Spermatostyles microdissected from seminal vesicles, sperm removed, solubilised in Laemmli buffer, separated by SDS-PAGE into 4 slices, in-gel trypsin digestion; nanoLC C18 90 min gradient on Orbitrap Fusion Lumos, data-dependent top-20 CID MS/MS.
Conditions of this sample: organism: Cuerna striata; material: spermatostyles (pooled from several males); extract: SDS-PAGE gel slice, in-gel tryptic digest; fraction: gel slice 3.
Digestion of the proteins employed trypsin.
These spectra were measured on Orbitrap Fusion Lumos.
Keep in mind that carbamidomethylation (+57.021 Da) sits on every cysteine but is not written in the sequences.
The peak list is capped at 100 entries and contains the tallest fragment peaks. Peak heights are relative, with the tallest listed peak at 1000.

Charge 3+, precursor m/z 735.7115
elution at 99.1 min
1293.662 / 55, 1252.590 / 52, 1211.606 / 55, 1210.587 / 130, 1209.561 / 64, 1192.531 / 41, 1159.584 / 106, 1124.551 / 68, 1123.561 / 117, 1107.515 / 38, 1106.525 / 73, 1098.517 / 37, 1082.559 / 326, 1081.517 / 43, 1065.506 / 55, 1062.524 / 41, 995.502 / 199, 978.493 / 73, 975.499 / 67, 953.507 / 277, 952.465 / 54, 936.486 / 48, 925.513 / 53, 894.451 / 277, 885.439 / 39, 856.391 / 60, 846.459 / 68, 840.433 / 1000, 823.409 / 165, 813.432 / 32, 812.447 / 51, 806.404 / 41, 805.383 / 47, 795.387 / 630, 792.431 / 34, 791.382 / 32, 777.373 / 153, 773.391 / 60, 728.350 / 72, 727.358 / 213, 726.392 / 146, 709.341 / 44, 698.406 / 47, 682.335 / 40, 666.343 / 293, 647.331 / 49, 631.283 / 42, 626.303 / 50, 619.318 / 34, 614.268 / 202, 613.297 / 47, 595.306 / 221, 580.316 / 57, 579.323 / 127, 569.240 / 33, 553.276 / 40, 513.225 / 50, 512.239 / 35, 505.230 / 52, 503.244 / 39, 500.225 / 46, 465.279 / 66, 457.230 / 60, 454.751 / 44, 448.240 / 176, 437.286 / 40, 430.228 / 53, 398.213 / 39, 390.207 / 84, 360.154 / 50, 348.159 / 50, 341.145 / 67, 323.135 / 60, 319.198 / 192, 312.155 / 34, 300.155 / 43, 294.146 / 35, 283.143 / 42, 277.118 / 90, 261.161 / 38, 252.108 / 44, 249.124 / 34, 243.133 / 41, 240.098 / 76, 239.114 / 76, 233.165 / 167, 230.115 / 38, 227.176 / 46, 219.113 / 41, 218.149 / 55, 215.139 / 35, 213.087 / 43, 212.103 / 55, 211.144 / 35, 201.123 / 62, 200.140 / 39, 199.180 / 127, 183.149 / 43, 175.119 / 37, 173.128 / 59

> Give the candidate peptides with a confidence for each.
1. LITHNFNIEQTVEAFETAK (0.99)

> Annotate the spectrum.
199.180 is a2; 200.140 is y2-H2O; 201.123 is y2-NH3; 212.103 is int(QT-H2O); 215.139 is int(IT); 218.149 is y2; 219.113 is int(AF); 227.176 is b2; 230.115 is int(QT); 239.114 is int(TH); 243.133 is int(IE); 249.124 is int(FE-CO); 252.108 is int(HN); 277.118 is int(FE); 300.155 is int(VEA); 319.198 is y3; 430.228 is y4-H2O; 437.286 is a4; 448.240 is y4; 465.279 is b4; 500.225 is int(THNF); 553.276 is y10-H2O(2+); 579.323 is b5; 595.306 is y5; 647.331 is b11-H2O(2+); 666.343 is y6; 726.392 is b6; 777.373 is y7-H2O; 795.387 is y7; 805.383 is y14-NH3(2+); 823.409 is b7-NH3; 840.433 is b7; 894.451 is y8; 936.486 is b8-NH3; 995.502 is y9; 1082.559 is b9; 1106.525 is y10-NH3; 1123.561 is y10; 1252.590 is y11; 1293.662 is b11-H2O

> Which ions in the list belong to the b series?
b2, b4, b5, b6, b7 and b9.

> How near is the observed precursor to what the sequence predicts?
Computed m/z 735.7111, giving +0.6 ppm error.